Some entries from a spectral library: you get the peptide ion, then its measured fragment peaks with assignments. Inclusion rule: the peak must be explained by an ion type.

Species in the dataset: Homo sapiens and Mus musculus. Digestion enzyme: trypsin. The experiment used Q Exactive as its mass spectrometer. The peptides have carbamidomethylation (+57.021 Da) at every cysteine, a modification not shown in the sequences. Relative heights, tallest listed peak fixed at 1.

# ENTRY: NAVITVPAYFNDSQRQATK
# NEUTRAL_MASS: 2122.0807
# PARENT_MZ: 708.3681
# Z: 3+
158.092 <0.29> (a(2)+)
169.097 <0.09> (internal PA)
185.165 <0.05> (internal VI-CO)
186.087 <0.33> (b(2)+)
197.128 <0.10> (internal VP)
213.159 <0.05> (internal VI)
215.138 <0.07> (internal IT)
248.161 <0.04> (y(2)+)
257.159 <0.05> (a(3)+)
267.143 <0.05> (b(3)-H2O+)
268.128 <0.09> (b(3)-NH3+)
285.155 <0.52> (b(3)+)
296.197 <0.14> (internal VIT-H2O)
314.207 <0.07> (internal VIT)
332.159 <0.07> (internal PAY)
679.327 <0.08> (y(11)++)
714.843 <0.05> (y(12)++)
754.860 <0.09> (y(13)-NH3++)
763.373 <1.00> (y(13)++)
812.906 <0.11> (y(14)++)
818.450 <0.08> (y(7)+)
863.430 <0.16> (y(15)++)
919.973 <0.18> (y(16)++)
1047.522 <0.07> (y(9)+)
1194.589 <0.12> (y(10)+)
1357.658 <0.06> (y(11)+)
1525.732 <0.29> (y(13)+)
Match confidence: secure, 99%